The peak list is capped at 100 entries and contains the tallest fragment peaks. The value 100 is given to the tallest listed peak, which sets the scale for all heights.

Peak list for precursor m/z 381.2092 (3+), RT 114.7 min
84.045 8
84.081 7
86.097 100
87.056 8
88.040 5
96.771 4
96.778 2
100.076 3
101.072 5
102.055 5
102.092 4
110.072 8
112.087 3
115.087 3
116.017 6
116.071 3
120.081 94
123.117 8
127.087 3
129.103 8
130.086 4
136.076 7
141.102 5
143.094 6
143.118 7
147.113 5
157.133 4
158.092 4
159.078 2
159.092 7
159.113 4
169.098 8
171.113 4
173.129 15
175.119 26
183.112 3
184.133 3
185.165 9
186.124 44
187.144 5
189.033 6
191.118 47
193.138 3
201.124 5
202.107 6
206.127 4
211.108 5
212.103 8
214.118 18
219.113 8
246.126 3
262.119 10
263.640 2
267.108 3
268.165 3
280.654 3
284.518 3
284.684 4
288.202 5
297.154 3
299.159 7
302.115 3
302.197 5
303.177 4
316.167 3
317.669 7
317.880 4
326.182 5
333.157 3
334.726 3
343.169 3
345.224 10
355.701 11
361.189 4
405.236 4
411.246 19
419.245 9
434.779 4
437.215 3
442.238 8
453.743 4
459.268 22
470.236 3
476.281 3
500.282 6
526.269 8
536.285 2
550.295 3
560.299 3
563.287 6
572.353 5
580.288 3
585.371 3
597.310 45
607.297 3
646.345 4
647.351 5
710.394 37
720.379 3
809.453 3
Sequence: AFNVIADHVR (confidence 0.99)
Modified residues: none; Monoisotopic mass: 1140.6040 Da; Precursor mass error: +1.6 ppm; Matched intensity: 59%; Cleavages seen: 7 of 9; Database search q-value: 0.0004; Observed mass: 1140.606 Da; Residues whose order the peaks leave open: A1-F2, H8-V9
Explained peaks:
ion	m/z
imm. L/I	86.097
imm. F	120.081
a2	191.118
y5	597.310
internal-NV-CO	186.124
y6	710.394
y1	175.119
y3	411.246
internal-NV	214.118
y6 2+	355.701
internal-FN	262.119
imm. N	87.056
y4	526.269
b2	219.113
imm. H	110.072
y5 2+	299.159
imm. D	88.040
y3 2+	206.127
y1-NH3	158.092
y8-NH3 2+	453.743
y7 2+	405.236
internal-FNV	361.189
y5-NH3	580.288
imm. R-NH3	112.087
internal-IADH	437.215
b3	333.157
y4 2+	263.640

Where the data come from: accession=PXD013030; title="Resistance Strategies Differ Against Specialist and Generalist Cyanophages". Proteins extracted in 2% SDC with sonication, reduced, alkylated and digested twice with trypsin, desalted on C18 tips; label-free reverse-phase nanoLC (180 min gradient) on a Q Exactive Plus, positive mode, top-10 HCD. Conditions of this sample: organism: Synechococcus; treatment: cyanophage infection. The protease here was trypsin. The data were collected using HCD fragmentation.